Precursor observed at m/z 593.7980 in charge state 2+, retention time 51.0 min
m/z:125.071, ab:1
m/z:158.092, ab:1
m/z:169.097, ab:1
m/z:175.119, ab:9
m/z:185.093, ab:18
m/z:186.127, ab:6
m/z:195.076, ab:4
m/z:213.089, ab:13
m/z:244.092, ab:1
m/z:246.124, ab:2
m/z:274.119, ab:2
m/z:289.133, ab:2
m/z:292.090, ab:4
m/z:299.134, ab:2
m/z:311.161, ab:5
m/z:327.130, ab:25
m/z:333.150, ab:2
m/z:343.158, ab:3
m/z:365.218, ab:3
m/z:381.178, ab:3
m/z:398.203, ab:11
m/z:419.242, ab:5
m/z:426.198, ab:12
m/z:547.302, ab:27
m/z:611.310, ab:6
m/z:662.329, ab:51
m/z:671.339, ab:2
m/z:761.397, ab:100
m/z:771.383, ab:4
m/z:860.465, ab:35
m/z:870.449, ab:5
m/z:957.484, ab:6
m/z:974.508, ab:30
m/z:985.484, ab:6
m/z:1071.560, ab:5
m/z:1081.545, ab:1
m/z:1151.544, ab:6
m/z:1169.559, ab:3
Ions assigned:
  175.119 y1
  419.242 y3
  547.302 y4
  662.329 y5
  761.397 y6
  860.465 y7
  974.508 y8
  1071.560 y9
  213.089 b2
  327.130 b3
  426.198 b4
  158.092 y1-NH3
  289.133 y2-NH3
  957.484 y8-NH3
  195.076 b2-H2O
  185.093 a2
  299.134 a3
  398.203 a4
  244.092 int. DQ
Leading candidate: DPNVVDQIMR
Est. probability: 0.99
Elemental formula: C49H83N15O17S; Calculated mass: 1185.5812 Da; Error: +0.2 ppm; Share of listed intensity explained: 85%; Bond coverage: 8 of 9; Observed mass: 1185.581 Da

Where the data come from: The origin of the sample is Acipenser baerii. Digestion enzyme: trypsin. MS instrument: Orbitrap Exploris 480.